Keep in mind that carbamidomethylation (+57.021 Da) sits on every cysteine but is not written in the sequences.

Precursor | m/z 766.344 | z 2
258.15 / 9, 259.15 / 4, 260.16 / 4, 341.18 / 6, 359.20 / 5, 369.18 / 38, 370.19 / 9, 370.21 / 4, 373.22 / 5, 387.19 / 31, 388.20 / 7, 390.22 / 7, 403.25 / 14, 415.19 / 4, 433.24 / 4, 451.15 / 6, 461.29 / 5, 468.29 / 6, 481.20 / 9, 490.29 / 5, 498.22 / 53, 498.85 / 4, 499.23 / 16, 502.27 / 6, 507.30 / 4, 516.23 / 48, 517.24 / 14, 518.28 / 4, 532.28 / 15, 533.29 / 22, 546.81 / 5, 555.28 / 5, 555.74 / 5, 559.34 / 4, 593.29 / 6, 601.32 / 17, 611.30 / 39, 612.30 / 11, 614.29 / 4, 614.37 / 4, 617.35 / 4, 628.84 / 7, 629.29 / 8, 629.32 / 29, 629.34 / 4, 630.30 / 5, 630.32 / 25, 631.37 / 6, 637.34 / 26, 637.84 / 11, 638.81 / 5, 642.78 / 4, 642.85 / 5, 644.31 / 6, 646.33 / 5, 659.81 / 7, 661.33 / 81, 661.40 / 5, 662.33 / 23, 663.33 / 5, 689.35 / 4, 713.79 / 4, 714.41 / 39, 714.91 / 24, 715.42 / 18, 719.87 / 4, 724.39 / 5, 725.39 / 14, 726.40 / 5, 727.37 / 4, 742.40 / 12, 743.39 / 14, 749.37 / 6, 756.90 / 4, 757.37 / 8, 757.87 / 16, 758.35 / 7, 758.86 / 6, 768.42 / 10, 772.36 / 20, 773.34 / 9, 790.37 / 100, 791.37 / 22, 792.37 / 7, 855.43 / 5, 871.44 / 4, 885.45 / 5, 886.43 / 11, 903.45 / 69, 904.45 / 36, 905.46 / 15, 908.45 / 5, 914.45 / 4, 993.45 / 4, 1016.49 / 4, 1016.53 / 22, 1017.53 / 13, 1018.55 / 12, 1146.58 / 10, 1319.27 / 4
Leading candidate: EEQELLEEENNR
Est. probability: 99%
Competing matches: nothing close
Mods: none
Elemental formula: C61H98N18O28
Calculated mass: 1530.6798 Da
Matched intensity: 61%
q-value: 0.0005
Peptide ends: one end was not made by the enzyme
Residues the ladder does not order: N10-R12
What each peak is:
m/z 403.25: y3 +NNR
m/z 532.28: y4 +E
m/z 661.33: y5 +E
m/z 790.37: y6 +E
m/z 903.45: y7 +L
m/z 1016.53: y8 +L
m/z 637.34: y10^2 +QE
m/z 259.15: b2 +EE
m/z 387.19: b3 +Q
m/z 516.23: b4 +E
m/z 629.32: b5 +L
m/z 742.40: b6 +L
m/z 871.44: b7 +E
m/z 644.31: y5-NH3
m/z 772.36: y6-H2O
m/z 885.45: y7-H2O
m/z 886.43: y7-NH3
m/z 369.18: b3-H2O
m/z 498.22: b4-H2O
m/z 611.30: b5-H2O
m/z 724.39: b6-H2O
m/z 725.39: b6-NH3
m/z 359.20: a3
m/z 601.32: a5
m/z 714.41: a6
m/z 757.37: parent-H2O^2
m/z 388.20: b3+i
m/z 517.24: b4+i
m/z 726.40: b6-NH3+i
m/z 791.37: y6+i
m/z 904.45: y7+i
m/z 1017.53: y8+i

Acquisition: The sample comes from Saccharomyces cerevisiae. Experimental condition: strain: BY4741; material: isolated vacuoles; genotype: vps35 deletion; time: stationary phase. Protein cleavage by trypsin. Fragment masses are of low resolution, good to about 0.5 m/z.